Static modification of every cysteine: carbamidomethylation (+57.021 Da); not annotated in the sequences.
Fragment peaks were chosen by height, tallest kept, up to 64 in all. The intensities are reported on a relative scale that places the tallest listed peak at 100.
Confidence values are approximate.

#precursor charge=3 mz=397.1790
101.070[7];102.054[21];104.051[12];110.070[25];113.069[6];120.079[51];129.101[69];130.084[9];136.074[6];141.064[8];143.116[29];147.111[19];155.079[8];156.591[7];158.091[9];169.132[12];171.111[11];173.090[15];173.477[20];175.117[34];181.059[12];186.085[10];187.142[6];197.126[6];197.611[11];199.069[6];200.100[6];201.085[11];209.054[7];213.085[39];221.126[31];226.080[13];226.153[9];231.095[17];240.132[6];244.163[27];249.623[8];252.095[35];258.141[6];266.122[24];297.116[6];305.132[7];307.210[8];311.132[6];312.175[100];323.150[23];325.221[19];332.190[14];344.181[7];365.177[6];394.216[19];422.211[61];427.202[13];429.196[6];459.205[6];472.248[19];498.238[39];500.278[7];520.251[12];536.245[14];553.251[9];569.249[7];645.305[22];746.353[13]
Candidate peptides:
1) ENAETFADHR, probability 99%
PTMs: none
Monoisotopic mass: 1188.5160 Da
Backbone bonds with an ion: 6 of 9
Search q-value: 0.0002
Precursor neutral mass: 1188.515 Da
Order not shown by the fragments: E1-E4
Labelled peaks: [(175.117, "y(1)+"), (312.175, "y(2)+"), (156.591, "y(2)++"), (427.202, "y(3)+"), (498.238, "y(4)+"), (249.623, "y(4)++"), (645.305, "y(5)+"), (746.353, "y(6)+"), (158.091, "y(1)-NH3+"), (429.196, "y(7)-H2O++"), (226.080, "b(2)-H2O+"), (297.116, "b(3)-H2O+"), (102.054, "a(1)+"), (110.070, "H immonium"), (120.079, "F immonium")]

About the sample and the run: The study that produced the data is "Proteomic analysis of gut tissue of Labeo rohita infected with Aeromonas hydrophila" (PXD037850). Source species: Labeo rohita. Sample details: material: intestine tissue; treatment: vehicle (PBS injection); time: 48 hours post infection. The protein sample was treated with trypsin for digestion. Spectra were acquired by HCD fragmentation; the instrument was Orbitrap Fusion.